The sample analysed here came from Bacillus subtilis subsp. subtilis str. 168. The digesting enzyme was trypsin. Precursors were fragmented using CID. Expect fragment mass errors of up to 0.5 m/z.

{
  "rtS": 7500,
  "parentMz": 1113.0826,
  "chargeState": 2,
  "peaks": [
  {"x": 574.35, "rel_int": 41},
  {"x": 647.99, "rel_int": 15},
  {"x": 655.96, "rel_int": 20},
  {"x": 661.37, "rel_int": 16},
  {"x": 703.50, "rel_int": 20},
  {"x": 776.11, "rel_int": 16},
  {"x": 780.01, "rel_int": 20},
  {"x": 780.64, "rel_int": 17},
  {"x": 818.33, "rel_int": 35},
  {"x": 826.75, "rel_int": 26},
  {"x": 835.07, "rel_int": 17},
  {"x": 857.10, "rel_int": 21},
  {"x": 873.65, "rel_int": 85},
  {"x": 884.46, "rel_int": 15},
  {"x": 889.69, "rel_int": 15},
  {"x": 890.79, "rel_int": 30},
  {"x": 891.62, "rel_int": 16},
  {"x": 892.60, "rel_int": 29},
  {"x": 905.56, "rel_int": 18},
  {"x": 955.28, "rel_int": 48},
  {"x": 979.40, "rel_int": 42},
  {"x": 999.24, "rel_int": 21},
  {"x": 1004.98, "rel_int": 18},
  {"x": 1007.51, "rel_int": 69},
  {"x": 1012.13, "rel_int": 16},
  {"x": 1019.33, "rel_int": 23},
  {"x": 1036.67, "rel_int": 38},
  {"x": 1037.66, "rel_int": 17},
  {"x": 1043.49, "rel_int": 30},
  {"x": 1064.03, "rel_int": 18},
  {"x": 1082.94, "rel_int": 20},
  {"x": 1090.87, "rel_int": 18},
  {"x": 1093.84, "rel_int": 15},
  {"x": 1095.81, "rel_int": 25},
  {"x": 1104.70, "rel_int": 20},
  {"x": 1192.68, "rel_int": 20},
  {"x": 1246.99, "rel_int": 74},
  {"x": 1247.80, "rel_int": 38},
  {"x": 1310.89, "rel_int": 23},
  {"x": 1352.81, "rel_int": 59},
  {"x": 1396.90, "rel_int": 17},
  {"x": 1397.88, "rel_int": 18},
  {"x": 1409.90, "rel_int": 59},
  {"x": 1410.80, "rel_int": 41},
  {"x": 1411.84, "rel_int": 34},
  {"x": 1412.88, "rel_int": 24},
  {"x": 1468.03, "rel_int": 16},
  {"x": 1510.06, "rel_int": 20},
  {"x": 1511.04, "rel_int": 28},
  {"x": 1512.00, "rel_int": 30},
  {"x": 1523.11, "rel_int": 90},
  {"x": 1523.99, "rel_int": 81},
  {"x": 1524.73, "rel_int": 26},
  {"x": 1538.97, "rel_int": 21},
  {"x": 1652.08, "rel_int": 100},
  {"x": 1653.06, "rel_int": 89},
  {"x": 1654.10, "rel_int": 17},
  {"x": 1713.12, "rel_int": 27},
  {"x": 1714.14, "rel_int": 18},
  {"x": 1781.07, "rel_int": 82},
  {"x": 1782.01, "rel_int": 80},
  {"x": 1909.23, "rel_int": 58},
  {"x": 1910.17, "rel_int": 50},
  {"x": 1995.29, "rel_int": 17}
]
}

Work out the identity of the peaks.
y5 574.35 | y6 703.50 | b15(2+) 826.75 | y14(2+) 857.10 | b9 873.65 | y15(2+) 892.60 | b17(2+) 955.28 | y18(2+) 1007.51 | y19(2+) 1064.03 | b12 1246.99 | b12 13C 1247.80 | y11 1352.81 | b13 1409.90 | b13 13C 1410.80 | b14 1523.11 | b14 13C 1523.99 | b15 1652.08 | b15 13C 1653.06 | y14 1713.12 | y14 13C 1714.14 | b16 1781.07 | b16 13C 1782.01 | b17 1909.23 | b17 13C 1910.17

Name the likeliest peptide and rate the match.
{"VIGTAAGFRPFEYLEEQIGK": "99%"}

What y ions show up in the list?
y5, y6, y11, y14, y15, y18 and y19.

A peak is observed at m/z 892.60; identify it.
mz=892.60; ion=y15(2+); description=the last 15 residues (AGFRPFEYLEEQIGK), charge 2+